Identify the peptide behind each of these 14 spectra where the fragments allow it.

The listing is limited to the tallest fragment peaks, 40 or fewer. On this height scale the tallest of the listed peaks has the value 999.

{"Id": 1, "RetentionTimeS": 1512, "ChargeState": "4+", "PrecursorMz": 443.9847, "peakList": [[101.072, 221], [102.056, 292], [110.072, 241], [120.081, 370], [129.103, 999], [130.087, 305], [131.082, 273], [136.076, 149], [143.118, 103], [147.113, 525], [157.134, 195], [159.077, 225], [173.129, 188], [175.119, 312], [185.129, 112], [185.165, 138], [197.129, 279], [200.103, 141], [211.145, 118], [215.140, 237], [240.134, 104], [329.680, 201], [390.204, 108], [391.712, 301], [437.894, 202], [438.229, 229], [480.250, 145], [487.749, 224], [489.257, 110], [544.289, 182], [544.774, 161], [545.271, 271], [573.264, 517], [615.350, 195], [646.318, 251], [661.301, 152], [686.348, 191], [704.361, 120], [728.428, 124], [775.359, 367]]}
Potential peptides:
  ASREEILAQAK(cam)ENEK, probability 40%
  ASREEILAQAKE(cam)NEK, probability 25%
  another sequence or form, probability 35%
These differ only in where the modification sits.
Precursor neutral mass: 1771.910 Da
Ion assignments for the first candidate: 101.072 -> immonium Q | 102.056 -> immonium E | 129.103 -> y1-H2O | 130.087 -> y1-NH3 | 131.082 -> a2 | 147.113 -> y1 | 159.077 -> b2 | 487.749 -> y8^2 | 544.289 -> y9^2 | 545.271 -> a5 | 573.264 -> b5 | 686.348 -> b6 | 704.361 -> y5

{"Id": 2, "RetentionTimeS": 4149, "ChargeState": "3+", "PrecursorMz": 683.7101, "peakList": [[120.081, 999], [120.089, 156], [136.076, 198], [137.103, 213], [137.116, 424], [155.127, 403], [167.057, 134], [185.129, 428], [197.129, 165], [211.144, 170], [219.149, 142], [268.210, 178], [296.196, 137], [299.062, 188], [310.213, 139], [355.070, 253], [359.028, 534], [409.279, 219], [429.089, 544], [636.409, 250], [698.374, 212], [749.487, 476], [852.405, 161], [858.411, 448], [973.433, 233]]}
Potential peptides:
  LPVVIGGLLDVDC(cam)SEDVIK(+8), probability 99%
Modifications: carbamidomethylation on C13 and a heavy SILAC label on K19; Error: +6.3 ppm; Explained intensity: 44%; Cleavages seen: 10 of 18; Precursor neutral mass: 2048.108 Da
Ion assignments: 137.116 -> y1-H2O | 155.127 -> y1 | 211.144 -> b2 | 268.210 -> y2 | 296.196 -> PVV internal | 310.213 -> b3 | 409.279 -> b4 | 636.409 -> b7 | 698.374 -> y6 | 749.487 -> b8 | 858.411 -> y7 | 973.433 -> y8

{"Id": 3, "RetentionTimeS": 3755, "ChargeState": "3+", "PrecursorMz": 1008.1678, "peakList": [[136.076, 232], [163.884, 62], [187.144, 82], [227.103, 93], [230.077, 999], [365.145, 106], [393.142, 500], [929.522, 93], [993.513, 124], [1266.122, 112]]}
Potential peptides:
  DNYVPEVSALDQEIIEVDPDTK(+8)EM(ox)LK(+8), probability 60%
  another sequence or form, probability 40%
Precursor neutral mass: 3021.482 Da
Ion assignments: 136.076 -> immonium Y | 227.103 -> PE internal | 230.077 -> b2 | 365.145 -> a3 | 393.142 -> b3 | 929.522 -> y8-CH4SO | 993.513 -> y8 | 1266.122 -> y22^2

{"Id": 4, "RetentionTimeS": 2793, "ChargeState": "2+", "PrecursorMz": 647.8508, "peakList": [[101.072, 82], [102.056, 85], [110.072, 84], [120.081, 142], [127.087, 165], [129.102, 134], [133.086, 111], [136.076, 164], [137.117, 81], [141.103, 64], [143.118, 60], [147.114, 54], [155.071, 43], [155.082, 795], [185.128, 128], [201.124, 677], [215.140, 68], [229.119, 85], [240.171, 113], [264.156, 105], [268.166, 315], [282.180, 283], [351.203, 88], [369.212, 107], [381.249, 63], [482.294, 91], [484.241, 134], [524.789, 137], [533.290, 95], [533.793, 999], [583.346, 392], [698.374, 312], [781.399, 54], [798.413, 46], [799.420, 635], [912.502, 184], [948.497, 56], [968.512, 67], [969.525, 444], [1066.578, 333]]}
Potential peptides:
  DIPGLTDTTVPR(+10), probability 99%
Modifications: a heavy SILAC label on R12; Error: +5.1 ppm; Explained intensity: 79%; Cleavages seen: 10 of 11; Precursor neutral mass: 1293.687 Da
Ion assignments: 127.087 -> PG-CO internal | 155.082 -> PG internal | 185.128 -> y1 | 201.124 -> a2 | 215.140 -> LT internal | 229.119 -> b2 | 268.166 -> IPG internal | 282.180 -> y2 | 369.212 -> PGLT internal | 381.249 -> y3 | 482.294 -> y4 | 484.241 -> PGLTD internal | 524.789 -> y10-H2O^2 | 533.793 -> y10^2 | 583.346 -> y5 | 698.374 -> y6 | 799.420 -> y7 | 912.502 -> y8 | 969.525 -> y9 | 1066.578 -> y10

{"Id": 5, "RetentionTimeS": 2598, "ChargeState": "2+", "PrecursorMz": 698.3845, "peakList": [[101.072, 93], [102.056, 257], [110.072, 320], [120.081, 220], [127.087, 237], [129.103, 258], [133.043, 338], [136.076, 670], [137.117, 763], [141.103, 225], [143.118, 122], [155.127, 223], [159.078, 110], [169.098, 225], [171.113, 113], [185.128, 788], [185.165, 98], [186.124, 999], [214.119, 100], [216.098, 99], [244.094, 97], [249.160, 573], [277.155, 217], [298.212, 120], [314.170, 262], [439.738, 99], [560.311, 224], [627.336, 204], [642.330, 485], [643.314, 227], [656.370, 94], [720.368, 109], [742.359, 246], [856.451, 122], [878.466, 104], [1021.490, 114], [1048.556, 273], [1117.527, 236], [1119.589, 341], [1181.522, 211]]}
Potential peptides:
  LYAGLK(+8)DLAEER(+10), probability 99%
Modifications: a heavy SILAC label on K6 and a heavy SILAC label on R12; Error: +1.4 ppm; Explained intensity: 34%; Cleavages seen: 6 of 11; Precursor neutral mass: 1394.754 Da
Ion assignments: 102.056 -> immonium E | 136.076 -> immonium Y | 185.128 -> y1 | 249.160 -> a2 | 277.155 -> b2 | 314.170 -> y2 | 439.738 -> y7^2 | 560.311 -> y10^2 | 627.336 -> y5 | 742.359 -> y6 | 878.466 -> y7

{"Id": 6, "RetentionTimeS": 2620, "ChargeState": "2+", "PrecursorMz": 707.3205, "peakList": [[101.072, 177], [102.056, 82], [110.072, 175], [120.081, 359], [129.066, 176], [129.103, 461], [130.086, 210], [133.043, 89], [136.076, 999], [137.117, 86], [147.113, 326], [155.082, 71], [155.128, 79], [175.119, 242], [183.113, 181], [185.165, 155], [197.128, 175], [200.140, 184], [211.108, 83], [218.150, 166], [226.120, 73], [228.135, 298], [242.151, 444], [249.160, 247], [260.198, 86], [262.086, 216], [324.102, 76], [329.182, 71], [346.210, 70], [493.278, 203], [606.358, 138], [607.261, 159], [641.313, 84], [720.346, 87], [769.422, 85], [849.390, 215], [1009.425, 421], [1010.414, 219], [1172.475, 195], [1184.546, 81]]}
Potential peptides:
  GALYC(cam)ELC(cam)YEK(+8), probability 99%
Modifications: carbamidomethylation on C5, carbamidomethylation on C8 and a heavy SILAC label on K11; Error: +4.9 ppm; Explained intensity: 40%; Cleavages seen: 7 of 10; Precursor neutral mass: 1412.626 Da
Ion assignments: 101.072 -> a2 | 102.056 -> immonium E | 129.066 -> b2 | 133.043 -> immonium C(cam) | 136.076 -> immonium Y | 137.117 -> y1-H2O | 155.128 -> y1 | 242.151 -> b3 | 607.261 -> y4 | 720.346 -> y5 | 849.390 -> y6 | 1009.425 -> y7 | 1172.475 -> y8

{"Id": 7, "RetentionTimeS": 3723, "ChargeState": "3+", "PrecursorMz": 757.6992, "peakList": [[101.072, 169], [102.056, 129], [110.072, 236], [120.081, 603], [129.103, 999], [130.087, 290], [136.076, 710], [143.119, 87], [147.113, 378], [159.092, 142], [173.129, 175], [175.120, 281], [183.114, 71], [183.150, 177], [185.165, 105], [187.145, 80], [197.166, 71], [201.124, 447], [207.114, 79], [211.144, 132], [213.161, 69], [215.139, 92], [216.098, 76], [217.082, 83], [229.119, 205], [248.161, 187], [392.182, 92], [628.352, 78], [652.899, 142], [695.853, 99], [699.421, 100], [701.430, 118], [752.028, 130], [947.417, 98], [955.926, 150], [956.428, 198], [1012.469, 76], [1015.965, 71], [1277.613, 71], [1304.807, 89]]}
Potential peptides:
  KIWC(cam)FGPDGTGPNILTDITK plus a calcium ion in place of two protons (+37.947 Da), site not determined, probability 25%
  another sequence or form, probability 75%
Precursor neutral mass: 2270.076 Da
Ion assignments: 120.081 -> immonium F | 129.103 -> y1-H2O | 130.087 -> y1-NH3 | 147.113 -> y1 | 159.092 -> immonium W | 216.098 -> GTG internal | 248.161 -> y2 | 752.028 -> prec-NH3^3 | 947.417 -> b17-NH3^2 | 955.926 -> b17^2 | 956.428 -> b17^2+i | 1012.469 -> b18^2

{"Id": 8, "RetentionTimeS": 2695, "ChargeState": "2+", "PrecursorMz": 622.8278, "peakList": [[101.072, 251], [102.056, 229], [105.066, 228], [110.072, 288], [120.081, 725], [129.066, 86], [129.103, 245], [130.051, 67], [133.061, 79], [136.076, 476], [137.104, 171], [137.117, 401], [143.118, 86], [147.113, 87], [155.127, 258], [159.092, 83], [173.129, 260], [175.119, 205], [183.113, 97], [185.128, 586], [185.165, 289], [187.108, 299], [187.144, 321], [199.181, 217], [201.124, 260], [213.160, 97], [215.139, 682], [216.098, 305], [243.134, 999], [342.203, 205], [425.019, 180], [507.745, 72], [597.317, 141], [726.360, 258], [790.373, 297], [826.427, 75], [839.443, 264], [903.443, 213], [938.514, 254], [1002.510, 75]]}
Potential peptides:
  IEVIEIM(ox)TDR(+10), probability 55%
  another sequence or form, probability 45%
Precursor neutral mass: 1243.641 Da
Ion assignments: 102.056 -> immonium E | 185.128 -> y1 | 215.139 -> a2 | 243.134 -> b2 | 342.203 -> b3 | 790.373 -> y6 | 826.427 -> b7-H2O | 903.443 -> y7 | 938.514 -> y8-CH4SO | 1002.510 -> y8

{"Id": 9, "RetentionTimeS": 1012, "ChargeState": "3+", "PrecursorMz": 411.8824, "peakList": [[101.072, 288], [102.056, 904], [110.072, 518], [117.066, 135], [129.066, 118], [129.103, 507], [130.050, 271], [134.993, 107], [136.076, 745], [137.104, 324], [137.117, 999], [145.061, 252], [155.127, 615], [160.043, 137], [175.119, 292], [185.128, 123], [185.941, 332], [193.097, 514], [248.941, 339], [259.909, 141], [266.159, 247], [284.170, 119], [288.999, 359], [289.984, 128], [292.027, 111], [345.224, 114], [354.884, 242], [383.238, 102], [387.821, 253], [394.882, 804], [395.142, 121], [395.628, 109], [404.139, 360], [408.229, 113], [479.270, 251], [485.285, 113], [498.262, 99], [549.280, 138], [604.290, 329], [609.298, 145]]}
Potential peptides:
  AK(+8)EAAEQDVEK(+8), probability 90%
Modifications: a heavy SILAC label on K2 and a heavy SILAC label on K11; Error: +2.8 ppm; Explained intensity: 33%; Cleavages seen: 6 of 10; Precursor neutral mass: 1232.625 Da
Ion assignments: 101.072 -> immonium Q | 102.056 -> immonium E | 137.117 -> y1-H2O | 155.127 -> y1 | 266.159 -> y2-H2O | 284.170 -> y2 | 383.238 -> y3 | 408.229 -> b4 | 479.270 -> b5 | 498.262 -> y4 | 609.298 -> y5-NH3

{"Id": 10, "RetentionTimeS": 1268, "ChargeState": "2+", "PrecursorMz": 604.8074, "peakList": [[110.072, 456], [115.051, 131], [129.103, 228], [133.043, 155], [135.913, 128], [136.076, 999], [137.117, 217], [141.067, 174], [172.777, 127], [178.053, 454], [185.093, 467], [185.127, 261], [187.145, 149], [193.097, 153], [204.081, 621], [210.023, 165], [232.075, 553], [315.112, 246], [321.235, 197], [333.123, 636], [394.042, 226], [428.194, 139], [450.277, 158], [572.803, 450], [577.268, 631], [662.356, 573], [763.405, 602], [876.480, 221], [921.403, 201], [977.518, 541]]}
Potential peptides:
  C(cam)ATITPDEK(+8)R(+10), probability 99%
Modifications: carbamidomethylation on C1, a heavy SILAC label on K9 and a heavy SILAC label on R10; Error: +1.4 ppm; Explained intensity: 43%; Cleavages seen: 7 of 9; Precursor neutral mass: 1207.600 Da
Ion assignments: 133.043 -> a1 | 185.127 -> y1 | 204.081 -> a2 | 232.075 -> b2 | 315.112 -> b3-H2O | 321.235 -> y2 | 333.123 -> b3 | 428.194 -> b4-H2O | 450.277 -> y3 | 662.356 -> y5 | 763.405 -> y6 | 876.480 -> y7

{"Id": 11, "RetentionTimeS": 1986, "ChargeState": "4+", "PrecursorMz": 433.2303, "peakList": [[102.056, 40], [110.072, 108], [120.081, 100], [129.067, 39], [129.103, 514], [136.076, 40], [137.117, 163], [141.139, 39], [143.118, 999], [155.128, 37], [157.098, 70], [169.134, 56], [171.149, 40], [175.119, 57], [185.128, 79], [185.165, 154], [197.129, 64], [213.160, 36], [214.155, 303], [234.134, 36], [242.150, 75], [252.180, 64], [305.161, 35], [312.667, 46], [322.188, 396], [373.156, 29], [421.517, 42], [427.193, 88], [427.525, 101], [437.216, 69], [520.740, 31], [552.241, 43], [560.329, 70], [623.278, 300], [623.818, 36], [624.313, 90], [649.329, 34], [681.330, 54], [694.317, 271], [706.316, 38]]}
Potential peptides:
  GVIVDK(+8)DFSHPQM(ox)PK(+8), probability 75%
  another sequence or form, probability 25%
Precursor neutral mass: 1728.892 Da
Ion assignments: 110.072 -> immonium H | 120.081 -> immonium F | 129.103 -> a2 | 137.117 -> y1-H2O | 155.128 -> y1 | 157.098 -> b2 | 252.180 -> y2 | 312.667 -> y5^2 | 373.156 -> PQM(ox) internal | 560.329 -> y5-CH4SO | 623.818 -> y10^2 | 649.329 -> y11-CH4SO^2 | 681.330 -> y11^2

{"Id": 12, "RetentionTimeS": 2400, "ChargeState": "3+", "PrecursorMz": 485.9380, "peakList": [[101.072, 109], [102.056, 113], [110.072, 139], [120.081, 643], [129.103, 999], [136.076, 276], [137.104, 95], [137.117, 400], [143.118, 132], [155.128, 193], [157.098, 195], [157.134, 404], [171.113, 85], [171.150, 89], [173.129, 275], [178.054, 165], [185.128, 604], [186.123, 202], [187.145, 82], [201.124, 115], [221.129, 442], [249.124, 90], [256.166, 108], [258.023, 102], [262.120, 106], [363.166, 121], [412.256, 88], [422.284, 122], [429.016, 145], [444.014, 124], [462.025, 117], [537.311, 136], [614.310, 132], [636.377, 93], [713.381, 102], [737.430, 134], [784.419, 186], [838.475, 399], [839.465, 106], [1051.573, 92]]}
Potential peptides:
  GVTFNVTTVDTK(+8)R(+10), probability 99%
Modifications: a heavy SILAC label on K12 and a heavy SILAC label on R13; Error: +5.0 ppm; Explained intensity: 55%; Cleavages seen: 8 of 12; Precursor neutral mass: 1454.792 Da
Ion assignments: 120.081 -> immonium F | 129.103 -> a2 | 157.098 -> b2 | 173.129 -> VT-CO internal | 185.128 -> y1 | 201.124 -> VT internal | 221.129 -> TF-CO internal | 249.124 -> TF internal | 262.120 -> FN internal | 363.166 -> TFN internal | 422.284 -> y3 | 537.311 -> y4 | 636.377 -> y5 | 737.430 -> y6 | 838.475 -> y7 | 1051.573 -> y9

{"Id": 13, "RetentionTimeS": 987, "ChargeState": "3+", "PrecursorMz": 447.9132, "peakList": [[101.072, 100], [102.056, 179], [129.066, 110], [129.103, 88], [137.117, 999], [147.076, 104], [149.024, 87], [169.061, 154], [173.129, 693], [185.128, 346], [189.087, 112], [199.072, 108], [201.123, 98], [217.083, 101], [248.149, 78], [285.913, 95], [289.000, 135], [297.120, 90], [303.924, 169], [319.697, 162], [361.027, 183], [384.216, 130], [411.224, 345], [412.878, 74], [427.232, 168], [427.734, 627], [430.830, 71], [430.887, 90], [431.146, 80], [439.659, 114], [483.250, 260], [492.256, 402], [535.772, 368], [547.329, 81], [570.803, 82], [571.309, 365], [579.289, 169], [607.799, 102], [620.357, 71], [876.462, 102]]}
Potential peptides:
  TVK(+8)EEAEK(+8)PER(+10), probability 99%
Modifications: a heavy SILAC label on K3, a heavy SILAC label on K8 and a heavy SILAC label on R11; Error: +2.4 ppm; Explained intensity: 33%; Cleavages seen: 5 of 10; Precursor neutral mass: 1340.718 Da
Ion assignments: 102.056 -> immonium E | 173.129 -> a2 | 185.128 -> y1 | 201.123 -> b2 | 411.224 -> y3 | 492.256 -> EK(+8)PE internal | 547.329 -> y4 | 571.309 -> y9^2 | 876.462 -> y7

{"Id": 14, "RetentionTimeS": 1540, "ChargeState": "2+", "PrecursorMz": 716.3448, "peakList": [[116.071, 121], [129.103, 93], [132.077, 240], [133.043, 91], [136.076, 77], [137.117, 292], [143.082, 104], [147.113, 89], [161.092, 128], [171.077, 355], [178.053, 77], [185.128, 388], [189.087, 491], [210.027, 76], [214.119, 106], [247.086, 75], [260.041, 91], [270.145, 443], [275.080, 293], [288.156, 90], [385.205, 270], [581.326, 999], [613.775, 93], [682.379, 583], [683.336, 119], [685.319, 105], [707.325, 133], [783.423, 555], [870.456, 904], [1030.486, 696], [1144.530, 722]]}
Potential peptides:
  STVNC(cam)STTPVAER(+10), probability 99%
Modifications: carbamidomethylation on C5 and a heavy SILAC label on R13; Error: +3.6 ppm; Explained intensity: 81%; Cleavages seen: 9 of 12; Precursor neutral mass: 1430.675 Da
Ion assignments: 133.043 -> immonium C(cam) | 161.092 -> a2 | 171.077 -> b2-H2O | 185.128 -> y1 | 189.087 -> b2 | 214.119 -> VN internal | 247.086 -> NC(cam)-CO internal | 270.145 -> b3-H2O | 275.080 -> NC(cam) internal | 288.156 -> b3 | 385.205 -> y3 | 581.326 -> y5 | 682.379 -> y6 | 783.423 -> y7 | 870.456 -> y8 | 1030.486 -> y9 | 1144.530 -> y10

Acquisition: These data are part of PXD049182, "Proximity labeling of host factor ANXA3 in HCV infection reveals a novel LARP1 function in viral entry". The study looks for host proteins near annexin A3 (ANXA3) in hepatitis C virus-infected hepatoma cells, using BioID2 proximity labeling with SILAC quantification. ANXA3-BioID2 or BioID2-only cells, HCV-infected or uninfected, were biotin-labeled. Sample details: organism: Homo sapiens; hepatitis C virus; strain: Huh7.5; material: cell lysate streptavidin pull-down; extract: biotinylated proteins, streptavidin enrichment, in-gel trypsin digest. The proteins underwent trypsin digestion. Instrument: Q Exactive, HCD.